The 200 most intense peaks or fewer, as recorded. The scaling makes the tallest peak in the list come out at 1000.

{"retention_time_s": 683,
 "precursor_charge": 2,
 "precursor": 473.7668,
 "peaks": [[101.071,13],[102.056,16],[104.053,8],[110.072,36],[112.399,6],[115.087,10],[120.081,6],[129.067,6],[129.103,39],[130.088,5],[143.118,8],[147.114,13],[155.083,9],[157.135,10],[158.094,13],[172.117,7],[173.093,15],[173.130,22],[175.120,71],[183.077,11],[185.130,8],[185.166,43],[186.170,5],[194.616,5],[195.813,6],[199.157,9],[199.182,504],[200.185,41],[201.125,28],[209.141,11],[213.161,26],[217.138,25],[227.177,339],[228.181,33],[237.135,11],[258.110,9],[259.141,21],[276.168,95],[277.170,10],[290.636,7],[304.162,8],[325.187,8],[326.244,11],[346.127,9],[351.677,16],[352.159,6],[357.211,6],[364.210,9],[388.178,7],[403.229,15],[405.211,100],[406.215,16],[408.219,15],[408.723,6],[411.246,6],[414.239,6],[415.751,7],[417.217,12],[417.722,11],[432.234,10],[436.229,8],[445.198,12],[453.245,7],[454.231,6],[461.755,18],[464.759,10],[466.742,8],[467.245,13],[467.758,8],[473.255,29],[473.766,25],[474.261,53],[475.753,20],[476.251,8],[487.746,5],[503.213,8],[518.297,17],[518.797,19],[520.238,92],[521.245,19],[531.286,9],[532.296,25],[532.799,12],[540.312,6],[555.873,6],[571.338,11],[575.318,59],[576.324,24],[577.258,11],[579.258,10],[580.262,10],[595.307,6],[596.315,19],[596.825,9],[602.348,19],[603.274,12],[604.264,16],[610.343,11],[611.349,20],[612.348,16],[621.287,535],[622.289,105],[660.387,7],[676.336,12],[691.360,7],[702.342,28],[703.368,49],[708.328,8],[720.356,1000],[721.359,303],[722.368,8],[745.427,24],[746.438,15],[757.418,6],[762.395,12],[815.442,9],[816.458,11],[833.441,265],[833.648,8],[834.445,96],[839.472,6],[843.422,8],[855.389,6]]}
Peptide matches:
* ILVTDETR - 99%
Explained intensity: 78%; Neutral mass: 945.519 Da; Order not shown by the fragments: none
Fragment assignments: imm. E at 102.056 | y1-NH3 at 158.094 | internal VT-CO at 173.130 | y1 at 175.120 | internal LV-CO at 185.166 | internal LV-CO 13C at 186.170 | a2 at 199.182 | a2 13C at 200.185 | internal VT at 201.125 | internal LV at 213.161 | b2 at 227.177 | b2 13C at 228.181 | y2-NH3 at 259.141 | y2 at 276.168 | y2 13C at 277.170 | b3 at 326.244 | internal TDE at 346.127 | y6-H2O(2+) at 351.677 | y3 at 405.211 | y3 13C at 406.215 | y7-H2O(2+) at 408.219 | y7-H2O(2+) 13C at 408.723 | internal VTDE at 445.198 | prec-H2O(2+) at 464.759 | prec(2+) at 473.766 | y4-NH3 at 503.213 | y4 at 520.238 | y4 13C at 521.245 | y5-H2O at 603.274 | y5-NH3 at 604.264 | y5 at 621.287 | y5 13C at 622.289 | y6-H2O at 702.342 | y6 at 720.356 | y6 13C at 721.359 | y6 13C2 at 722.368 | y7 at 833.441 | y7 13C at 834.445

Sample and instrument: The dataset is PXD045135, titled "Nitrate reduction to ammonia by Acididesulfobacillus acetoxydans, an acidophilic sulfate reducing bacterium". The sample was obtained from Acididesulfobacillus acetoxydans. Enzyme used for proteolysis: trypsin. Instrument = Orbitrap Exploris 480; fragmentation = HCD.